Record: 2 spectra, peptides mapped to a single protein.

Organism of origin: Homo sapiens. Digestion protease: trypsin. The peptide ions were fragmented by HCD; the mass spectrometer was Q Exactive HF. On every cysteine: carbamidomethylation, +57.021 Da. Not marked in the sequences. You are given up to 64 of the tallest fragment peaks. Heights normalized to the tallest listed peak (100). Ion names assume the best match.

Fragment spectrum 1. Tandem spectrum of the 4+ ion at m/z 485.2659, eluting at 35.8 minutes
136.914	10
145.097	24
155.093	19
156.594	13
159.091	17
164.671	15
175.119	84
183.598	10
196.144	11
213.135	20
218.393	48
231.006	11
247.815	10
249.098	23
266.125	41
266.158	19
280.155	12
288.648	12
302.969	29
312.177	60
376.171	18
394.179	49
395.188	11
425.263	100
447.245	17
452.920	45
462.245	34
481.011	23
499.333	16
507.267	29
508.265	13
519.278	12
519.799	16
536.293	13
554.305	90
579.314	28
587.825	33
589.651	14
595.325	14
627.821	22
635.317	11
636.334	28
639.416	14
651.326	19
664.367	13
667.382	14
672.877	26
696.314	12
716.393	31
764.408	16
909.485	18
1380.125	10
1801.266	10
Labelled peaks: 156.594 (y2++), 175.119 (y1+), 213.135 (y3++), 249.098 (b2-NH3+), 266.125 (b2+), 288.648 (b5-H2O++), 312.177 (y2+), 376.171 (b3-H2O+), 394.179 (b3+), 425.263 (y3+), 462.245 (b12+++), 481.011 (precursor-NH3++++), 507.267 (b4+), 508.265 (internal-HKQN), 536.293 (y4-H2O+), 554.305 (y4+), 579.314 (b10++), 587.825 (y9++), 627.821 (b11-NH3++), 636.334 (b11++), 651.326 (b6+), 664.367 (y11-NH3++), 667.382 (y5+), 672.877 (y11++), 716.393 (y12++), 764.408 (b7+), 909.485 (y7+)
Candidate sequences:
1. HQQLSGLHKQNLEIHR (confidence 99%)

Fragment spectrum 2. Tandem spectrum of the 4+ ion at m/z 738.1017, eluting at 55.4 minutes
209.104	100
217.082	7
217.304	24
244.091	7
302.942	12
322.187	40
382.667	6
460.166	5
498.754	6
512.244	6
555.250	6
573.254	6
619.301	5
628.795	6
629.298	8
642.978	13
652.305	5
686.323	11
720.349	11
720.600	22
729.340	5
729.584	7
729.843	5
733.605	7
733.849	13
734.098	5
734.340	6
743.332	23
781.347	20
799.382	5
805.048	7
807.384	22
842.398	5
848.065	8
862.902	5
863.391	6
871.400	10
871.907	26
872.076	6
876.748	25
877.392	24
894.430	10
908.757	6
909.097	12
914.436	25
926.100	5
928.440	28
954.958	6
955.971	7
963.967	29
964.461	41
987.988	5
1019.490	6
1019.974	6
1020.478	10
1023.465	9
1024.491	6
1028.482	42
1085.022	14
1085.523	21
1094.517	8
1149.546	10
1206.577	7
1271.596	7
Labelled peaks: 209.104 (b2+), 217.082 (internal-SE), 244.091 (internal-EN), 322.187 (b3+), 382.667 (b7-NH3++), 460.166 (internal-SENE), 498.754 (y7++), 512.244 (b9++), 619.301 (y14+++), 628.795 (y9++), 629.298 (y9++ iso1), 642.978 (y15+++), 652.305 (b6+), 686.323 (y10++), 733.605 (precursor-H2O++++), 733.849 (precursor-NH3++++), 734.098 (precursor-NH3++++ iso1), 734.340 (y11-H2O++), 743.332 (y11++), 781.347 (b7+), 807.384 (y12++), 862.902 (y13-H2O++), 863.391 (y13-NH3++), 871.907 (y13++), 876.748 (y21+++), 877.392 (b8-NH3+), 894.430 (b8+), 914.436 (y22+++), 928.440 (y14++), 954.958 (y15-H2O++), 963.967 (y15++), 964.461 (y15++ iso1), 1019.490 (y16-H2O++), 1019.974 (y16-NH3++), 1020.478 (y16-NH3++ iso1), 1023.465 (b9+), 1028.482 (y16++), 1085.022 (y17++), 1085.523 (y17++ iso1), 1094.517 (b10+), 1149.546 (y18++), 1206.577 (y19++)
Candidate sequences:
1. AHLSENELEALEKNDMEQMKYRDR (confidence 99%)

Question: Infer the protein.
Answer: RNA-binding protein 10 (RBM10, P98175).

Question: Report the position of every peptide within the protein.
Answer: HQQLSGLHKQNLEIHR (777-792), AHLSENELEALEKNDMEQMKYRDR (794-817).

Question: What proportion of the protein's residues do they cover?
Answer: In residues: 40 of 930, or 4%.